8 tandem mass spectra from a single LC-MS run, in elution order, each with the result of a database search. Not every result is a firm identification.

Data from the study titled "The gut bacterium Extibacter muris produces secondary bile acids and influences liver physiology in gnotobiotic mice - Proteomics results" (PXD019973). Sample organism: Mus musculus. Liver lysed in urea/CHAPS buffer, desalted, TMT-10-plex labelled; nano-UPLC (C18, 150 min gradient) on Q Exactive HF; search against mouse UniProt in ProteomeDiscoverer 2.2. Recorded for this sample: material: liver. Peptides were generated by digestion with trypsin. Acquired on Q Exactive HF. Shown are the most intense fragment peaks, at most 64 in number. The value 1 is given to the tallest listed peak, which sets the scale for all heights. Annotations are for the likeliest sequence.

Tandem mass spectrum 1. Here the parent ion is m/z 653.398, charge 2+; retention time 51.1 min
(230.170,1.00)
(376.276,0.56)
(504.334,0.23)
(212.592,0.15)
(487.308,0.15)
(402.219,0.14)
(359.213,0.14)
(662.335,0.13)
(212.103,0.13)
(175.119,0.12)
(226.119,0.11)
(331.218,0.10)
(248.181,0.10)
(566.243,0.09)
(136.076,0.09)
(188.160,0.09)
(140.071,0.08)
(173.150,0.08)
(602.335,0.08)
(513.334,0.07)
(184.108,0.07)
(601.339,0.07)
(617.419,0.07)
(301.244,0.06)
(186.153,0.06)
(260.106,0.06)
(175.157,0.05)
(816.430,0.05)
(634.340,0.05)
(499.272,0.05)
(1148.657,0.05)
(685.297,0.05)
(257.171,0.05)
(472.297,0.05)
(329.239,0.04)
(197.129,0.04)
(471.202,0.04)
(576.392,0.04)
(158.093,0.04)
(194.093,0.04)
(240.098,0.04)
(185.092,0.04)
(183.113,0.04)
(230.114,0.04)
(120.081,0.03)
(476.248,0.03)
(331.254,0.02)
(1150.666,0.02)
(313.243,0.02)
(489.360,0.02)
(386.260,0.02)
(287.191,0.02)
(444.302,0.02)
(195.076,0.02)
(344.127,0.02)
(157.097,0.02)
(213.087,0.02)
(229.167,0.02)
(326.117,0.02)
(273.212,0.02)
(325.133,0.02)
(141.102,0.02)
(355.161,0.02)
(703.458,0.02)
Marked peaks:
376.276 y1
489.360 y2
576.392 y3
359.213 b1
472.297 b2
601.339 b3
816.430 b5
331.218 a1
444.302 a2
230.170 tag ion
Leading candidate: (tmt)-ELEQSIK(tmt) via the M+1 peak (98%)
Bond coverage: 6 of 6
Source protein: Protein kinase C and casein kinase substrate in neurons protein 2 (Pacsin2, Q9WVE8)
Protein's organism: Mus musculus

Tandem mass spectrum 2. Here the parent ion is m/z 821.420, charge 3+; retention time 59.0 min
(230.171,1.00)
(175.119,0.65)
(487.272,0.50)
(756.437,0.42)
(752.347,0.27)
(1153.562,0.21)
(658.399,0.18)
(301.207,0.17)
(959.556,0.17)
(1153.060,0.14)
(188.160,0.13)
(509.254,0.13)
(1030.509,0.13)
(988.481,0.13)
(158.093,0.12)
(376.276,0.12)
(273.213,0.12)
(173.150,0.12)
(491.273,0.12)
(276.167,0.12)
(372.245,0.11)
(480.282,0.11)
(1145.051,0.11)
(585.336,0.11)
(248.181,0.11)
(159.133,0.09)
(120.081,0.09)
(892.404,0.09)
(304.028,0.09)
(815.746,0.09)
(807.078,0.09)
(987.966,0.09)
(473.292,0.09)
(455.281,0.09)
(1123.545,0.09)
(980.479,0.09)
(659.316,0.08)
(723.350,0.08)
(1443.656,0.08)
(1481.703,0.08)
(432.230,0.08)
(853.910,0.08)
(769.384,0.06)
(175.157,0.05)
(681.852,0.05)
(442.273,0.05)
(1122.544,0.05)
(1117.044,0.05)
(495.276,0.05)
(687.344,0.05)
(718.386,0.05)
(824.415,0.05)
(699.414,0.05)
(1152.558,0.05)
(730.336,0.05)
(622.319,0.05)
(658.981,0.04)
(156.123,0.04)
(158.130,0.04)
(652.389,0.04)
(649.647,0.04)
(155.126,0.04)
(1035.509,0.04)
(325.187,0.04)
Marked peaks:
175.119 y1
276.167 y2
699.414 y6
756.437 y7
752.347 y13^2
988.481 y15^2
301.207 b1
372.245 b2
487.272 b3
959.556 b5
480.282 b5^2
853.910 b11^2
987.966 b14^2
158.093 y1-NH3
585.336 y5-NH3
769.384 b10-H2O^2
1035.509 b15-H2O^2
273.213 a1
815.746 parent-NH3^3
325.187 int(PNL)
473.292 int(DK(tmt))
120.081 immonium F
230.171 tag ion
Leading candidate: (tmt)-AADK(tmt)DTC(cam)FSTEGPNLVTR, carrying a sodium ion in place of a proton (+21.982 Da) at an undetermined site (90%)
Source protein: Albumin (Alb, P07724)
Protein's organism: Mus musculus

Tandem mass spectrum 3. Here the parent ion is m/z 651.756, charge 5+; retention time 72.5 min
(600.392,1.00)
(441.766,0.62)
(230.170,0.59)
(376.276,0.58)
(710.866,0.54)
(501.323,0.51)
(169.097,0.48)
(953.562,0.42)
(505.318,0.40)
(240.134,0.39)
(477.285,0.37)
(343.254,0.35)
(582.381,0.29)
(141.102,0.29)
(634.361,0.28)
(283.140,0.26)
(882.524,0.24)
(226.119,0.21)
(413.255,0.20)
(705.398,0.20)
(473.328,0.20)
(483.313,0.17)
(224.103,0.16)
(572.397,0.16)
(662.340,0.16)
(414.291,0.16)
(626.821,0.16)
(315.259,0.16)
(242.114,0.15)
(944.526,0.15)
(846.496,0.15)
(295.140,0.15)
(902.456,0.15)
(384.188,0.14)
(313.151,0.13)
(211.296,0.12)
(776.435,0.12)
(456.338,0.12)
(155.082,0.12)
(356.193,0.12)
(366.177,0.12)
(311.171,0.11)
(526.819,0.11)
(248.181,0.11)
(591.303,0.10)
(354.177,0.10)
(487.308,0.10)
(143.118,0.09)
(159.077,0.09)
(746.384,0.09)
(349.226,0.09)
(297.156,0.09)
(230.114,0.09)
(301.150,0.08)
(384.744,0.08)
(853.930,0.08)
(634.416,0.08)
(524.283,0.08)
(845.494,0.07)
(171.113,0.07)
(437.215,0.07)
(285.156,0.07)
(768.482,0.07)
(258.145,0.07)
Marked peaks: -
Leading candidate: no confident match

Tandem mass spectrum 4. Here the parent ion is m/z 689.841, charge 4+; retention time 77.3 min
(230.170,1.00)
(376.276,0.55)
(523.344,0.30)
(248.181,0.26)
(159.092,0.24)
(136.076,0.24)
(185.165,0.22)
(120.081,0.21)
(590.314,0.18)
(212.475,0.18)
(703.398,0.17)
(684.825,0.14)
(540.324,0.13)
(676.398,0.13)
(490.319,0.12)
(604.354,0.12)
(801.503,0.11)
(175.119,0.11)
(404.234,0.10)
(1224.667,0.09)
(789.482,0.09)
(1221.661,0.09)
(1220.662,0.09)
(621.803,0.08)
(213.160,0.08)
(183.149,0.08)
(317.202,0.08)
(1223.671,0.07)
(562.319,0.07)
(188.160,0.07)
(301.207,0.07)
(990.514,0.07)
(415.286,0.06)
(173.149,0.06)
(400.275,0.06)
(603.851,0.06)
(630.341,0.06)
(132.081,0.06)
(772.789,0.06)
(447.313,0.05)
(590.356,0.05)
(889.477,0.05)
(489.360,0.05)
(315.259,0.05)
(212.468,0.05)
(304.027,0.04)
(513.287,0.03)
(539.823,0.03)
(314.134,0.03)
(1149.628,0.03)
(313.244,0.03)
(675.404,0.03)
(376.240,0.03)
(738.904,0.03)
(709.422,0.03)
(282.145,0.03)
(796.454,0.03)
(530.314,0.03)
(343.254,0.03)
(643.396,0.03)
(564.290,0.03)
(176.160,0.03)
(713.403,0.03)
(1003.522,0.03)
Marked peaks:
376.276 y1
523.344 y2
709.422 y3
796.454 y4
301.207 b1
400.275 b2
990.514 b7
564.290 b8^2
621.803 b9^2
684.825 b11-H2O^2
282.145 int(SPP)
314.134 int(PSE)
120.081 immonium F
136.076 immonium Y
159.092 immonium W
230.170 tag ion
Leading candidate: (tmt)-AVLTC(cam)SEHDGSPPSEYSWFK(tmt) via the M+1 peak (90%)
Bond coverage: 9 of 19
Source protein: Junctional adhesion molecule A (F11r, O88792)
Protein's organism: Mus musculus

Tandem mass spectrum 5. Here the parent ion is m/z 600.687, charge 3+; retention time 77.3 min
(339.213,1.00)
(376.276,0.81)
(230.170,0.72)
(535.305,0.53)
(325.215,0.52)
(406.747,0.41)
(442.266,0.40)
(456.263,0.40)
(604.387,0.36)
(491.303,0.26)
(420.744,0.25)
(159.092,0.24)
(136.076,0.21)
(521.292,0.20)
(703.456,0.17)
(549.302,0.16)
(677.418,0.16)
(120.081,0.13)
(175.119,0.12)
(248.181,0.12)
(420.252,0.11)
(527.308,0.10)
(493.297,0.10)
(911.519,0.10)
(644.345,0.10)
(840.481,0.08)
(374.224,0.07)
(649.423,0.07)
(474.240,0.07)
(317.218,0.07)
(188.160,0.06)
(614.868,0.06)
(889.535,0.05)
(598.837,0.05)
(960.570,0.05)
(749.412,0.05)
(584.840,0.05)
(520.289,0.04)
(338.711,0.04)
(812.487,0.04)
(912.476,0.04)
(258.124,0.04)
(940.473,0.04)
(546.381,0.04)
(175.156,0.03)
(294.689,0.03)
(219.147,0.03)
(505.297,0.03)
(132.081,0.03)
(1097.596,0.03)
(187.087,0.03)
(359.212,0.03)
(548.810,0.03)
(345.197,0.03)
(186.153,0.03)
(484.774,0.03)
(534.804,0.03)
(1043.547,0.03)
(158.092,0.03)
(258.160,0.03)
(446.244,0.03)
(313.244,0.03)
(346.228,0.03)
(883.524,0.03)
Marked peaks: -
Leading candidate: unassigned

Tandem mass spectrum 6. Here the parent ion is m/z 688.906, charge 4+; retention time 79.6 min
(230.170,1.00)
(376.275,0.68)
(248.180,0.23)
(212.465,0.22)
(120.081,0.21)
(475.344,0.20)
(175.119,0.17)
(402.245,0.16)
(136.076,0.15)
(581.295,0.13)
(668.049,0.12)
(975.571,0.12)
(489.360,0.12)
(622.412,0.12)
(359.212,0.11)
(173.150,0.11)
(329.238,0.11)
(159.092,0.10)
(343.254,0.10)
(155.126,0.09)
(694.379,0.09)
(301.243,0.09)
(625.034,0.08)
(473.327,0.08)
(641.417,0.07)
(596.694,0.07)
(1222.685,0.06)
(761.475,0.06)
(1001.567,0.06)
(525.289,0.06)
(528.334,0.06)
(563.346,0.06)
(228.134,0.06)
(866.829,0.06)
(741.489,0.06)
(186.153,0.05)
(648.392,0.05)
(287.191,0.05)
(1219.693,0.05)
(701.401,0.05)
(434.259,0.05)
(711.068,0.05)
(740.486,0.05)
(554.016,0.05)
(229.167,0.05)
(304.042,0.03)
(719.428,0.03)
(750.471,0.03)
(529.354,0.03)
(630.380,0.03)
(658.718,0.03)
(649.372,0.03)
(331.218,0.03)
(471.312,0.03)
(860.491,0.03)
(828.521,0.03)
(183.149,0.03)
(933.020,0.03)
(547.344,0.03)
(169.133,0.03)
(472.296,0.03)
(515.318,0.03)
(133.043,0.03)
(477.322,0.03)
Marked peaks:
376.275 y1
475.344 y2
622.412 y3
750.471 y4
359.212 b1
472.296 b2
625.034 b10^3
1001.567 b11^2
668.049 b11^3
331.218 a1
120.081 immonium F
230.170 tag ion
Leading candidate: (tmt)-EIEK(tmt)K(tmt)LEEEGEQFVK(tmt) via the M+1 peak (99%)
Bond coverage: 7 of 14
Source protein: Sterol carrier protein 2 (Scp2, P32020)
Protein's organism: Mus musculus

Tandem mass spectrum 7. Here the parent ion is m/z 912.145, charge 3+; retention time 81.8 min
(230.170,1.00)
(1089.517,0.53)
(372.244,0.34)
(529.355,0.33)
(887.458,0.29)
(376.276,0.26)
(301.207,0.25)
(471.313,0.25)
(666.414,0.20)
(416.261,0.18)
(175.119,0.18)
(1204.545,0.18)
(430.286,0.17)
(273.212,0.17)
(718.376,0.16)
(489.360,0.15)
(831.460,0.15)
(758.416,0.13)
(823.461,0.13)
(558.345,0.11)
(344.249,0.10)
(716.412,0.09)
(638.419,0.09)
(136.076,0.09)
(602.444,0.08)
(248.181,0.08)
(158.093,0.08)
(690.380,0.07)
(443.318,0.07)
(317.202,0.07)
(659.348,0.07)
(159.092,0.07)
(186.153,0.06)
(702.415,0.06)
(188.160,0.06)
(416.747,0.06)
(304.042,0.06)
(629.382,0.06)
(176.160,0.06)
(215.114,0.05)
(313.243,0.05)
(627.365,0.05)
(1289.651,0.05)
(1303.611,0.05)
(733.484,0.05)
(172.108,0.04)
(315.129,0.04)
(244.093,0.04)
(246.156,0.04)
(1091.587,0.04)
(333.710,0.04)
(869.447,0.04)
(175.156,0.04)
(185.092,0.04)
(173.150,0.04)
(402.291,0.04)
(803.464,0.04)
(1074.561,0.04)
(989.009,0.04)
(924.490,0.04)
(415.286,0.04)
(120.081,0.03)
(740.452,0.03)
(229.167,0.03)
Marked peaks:
175.119 y1
416.261 y4
659.348 y7
758.416 y8
887.458 y9
1089.517 y11
1204.545 y12
1303.611 y13
301.207 b1
372.244 b2
471.313 b3
558.345 b4
718.376 b5
831.460 b6
1074.561 b8
716.412 b9^2
823.461 b11^2
924.490 b13^2
989.009 b14^2
158.093 y1-NH3
215.114 y2-NH3
869.447 y9-H2O
273.212 a1
344.249 a2
443.318 a3
690.380 a5
803.464 a6
244.093 int(GGE)
315.129 int(GGEA)
415.286 int(GK(tmt))
629.382 int(GK(tmt)VN(deam))
159.092 immonium W
230.170 tag ion
Leading candidate: (tmt)-AAVSC(cam)LWGK(tmt)VN(deam)SDEVGGEALGR (99%)
Bond coverage: 15 of 21

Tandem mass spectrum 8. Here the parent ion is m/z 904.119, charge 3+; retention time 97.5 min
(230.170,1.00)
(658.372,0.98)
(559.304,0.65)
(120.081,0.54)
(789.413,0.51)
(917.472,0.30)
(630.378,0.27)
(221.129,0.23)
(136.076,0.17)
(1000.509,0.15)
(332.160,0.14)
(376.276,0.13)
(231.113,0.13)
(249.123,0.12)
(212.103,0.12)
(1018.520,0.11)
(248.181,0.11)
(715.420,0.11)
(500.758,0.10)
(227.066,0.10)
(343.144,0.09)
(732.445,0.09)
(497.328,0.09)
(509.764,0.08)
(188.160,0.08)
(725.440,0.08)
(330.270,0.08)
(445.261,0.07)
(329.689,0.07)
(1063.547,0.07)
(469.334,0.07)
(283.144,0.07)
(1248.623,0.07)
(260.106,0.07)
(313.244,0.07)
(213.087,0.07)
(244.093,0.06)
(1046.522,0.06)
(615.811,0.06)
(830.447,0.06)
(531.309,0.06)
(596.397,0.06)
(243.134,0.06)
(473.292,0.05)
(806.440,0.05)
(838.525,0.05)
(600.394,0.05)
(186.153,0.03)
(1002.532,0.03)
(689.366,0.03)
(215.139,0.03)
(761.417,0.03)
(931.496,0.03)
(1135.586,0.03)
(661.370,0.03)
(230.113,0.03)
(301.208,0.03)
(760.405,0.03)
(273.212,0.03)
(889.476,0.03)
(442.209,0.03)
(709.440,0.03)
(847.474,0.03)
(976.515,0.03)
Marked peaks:
732.445 y4
847.474 y5
976.515 y6
1063.547 y7
301.208 b1
445.261 b3
559.304 b4
658.372 b5
789.413 b6
917.472 b7
1018.520 b8
244.093 y2-H2O
715.420 y4-NH3
830.447 y5-NH3
1046.522 y7-NH3
1000.509 b8-H2O
1248.623 b10-H2O
273.212 a1
531.309 a4
630.378 a5
761.417 a6
889.476 a7
212.103 int(QT-H2O)
215.139 int(LE-CO)
221.129 int(TF-CO)
230.113 int(QT)
231.113 int(TF-H2O)
243.134 int(LE)
249.123 int(TF)
260.106 int(MQ)
473.292 int(DK(tmt))
600.394 int(K(tmt)LE)
689.366 int(SEDK(tmt))
120.081 immonium F
136.076 immonium Y
230.170 tag ion
Leading candidate: (tmt)-AGSNVMQTFTFYASEDK(tmt)LEN (99%)
Bond coverage: 11 of 19